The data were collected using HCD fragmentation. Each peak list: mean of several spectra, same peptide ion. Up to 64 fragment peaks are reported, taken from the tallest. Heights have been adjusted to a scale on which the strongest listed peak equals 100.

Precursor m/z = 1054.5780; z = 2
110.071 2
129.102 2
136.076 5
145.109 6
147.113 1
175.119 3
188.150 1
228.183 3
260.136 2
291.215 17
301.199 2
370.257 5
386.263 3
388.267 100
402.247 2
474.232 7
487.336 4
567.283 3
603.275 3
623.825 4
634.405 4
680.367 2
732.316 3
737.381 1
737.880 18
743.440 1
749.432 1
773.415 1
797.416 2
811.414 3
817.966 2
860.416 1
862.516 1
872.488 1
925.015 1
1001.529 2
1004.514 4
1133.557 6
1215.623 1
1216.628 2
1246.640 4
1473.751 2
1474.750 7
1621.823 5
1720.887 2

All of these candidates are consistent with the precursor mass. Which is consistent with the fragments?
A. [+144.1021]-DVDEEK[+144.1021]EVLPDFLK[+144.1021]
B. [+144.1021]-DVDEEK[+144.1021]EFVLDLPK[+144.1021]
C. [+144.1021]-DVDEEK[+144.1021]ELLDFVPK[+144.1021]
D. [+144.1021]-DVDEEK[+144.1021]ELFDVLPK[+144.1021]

[+144.1021]-DVDEEK[+144.1021]ELLDFVPK[+144.1021], listed as C.

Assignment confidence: 99%
Marked peaks: tag ion 145.11; b(1) 260.14; y(1) 291.22; y(2)-H2O 370.26; y(2) 388.27; internal EK[+144.1021] 402.25; b(3) 474.23; y(3) 487.34; b(7)^2 567.28; b(4) 603.28; b(8)^2 623.83; y(4) 634.41; b(9)^2 680.37; b(5) 732.32; b(10)^2 737.88; y(5) 749.43; b(11)^2 811.41; y(11)^2 817.97; y(6) 862.52; y(13)^2 925.02; b(6) 1004.51; b(7) 1133.56; b(8) 1246.64; b(10) 1474.75; b(11) 1621.82; b(12) 1720.89